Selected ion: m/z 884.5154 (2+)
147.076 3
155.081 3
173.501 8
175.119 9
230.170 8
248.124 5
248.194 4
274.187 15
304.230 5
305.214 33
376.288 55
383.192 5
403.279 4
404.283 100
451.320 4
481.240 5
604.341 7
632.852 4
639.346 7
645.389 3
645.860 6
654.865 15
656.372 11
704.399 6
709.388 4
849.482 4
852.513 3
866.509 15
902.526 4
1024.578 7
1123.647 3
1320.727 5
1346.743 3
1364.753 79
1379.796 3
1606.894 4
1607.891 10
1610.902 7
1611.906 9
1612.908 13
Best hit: (tmtpro)-VPGSVGTPLPGVEVR (almost certain)
Calculated monoisotopic mass: 1767.0215 Da | Bond coverage: 7 of 14 | Source protein: Acyl-CoA synthetase family member 3 (Acsf3, D3ZUX7) | Position in protein: 456-470 | Order taken from the database: P2-S4, G6-T7, P8-L9, P10-E13
Matched peaks: 404.28 b1, 1364.75 y14, 376.29 a1, 305.21 cleaved tag, 866.51 y8, 274.19 y2, 656.37 y6, 175.12 y1, 1024.58 y10, 639.35 y6-NH3, 383.19 internal-PGVE, 902.53 b7, 849.48 y8-NH3, 1346.74 y14-H2O, 1123.65 y11, 155.08 internal-PG, 645.39 b4

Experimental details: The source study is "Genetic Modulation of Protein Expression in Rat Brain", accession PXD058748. Derived from Rattus norvegicus. Sample conditions: material: whole brain. The digestion used trypsin. The mass spectrometer used was Orbitrap Fusion, with HCD as the fragmentation method.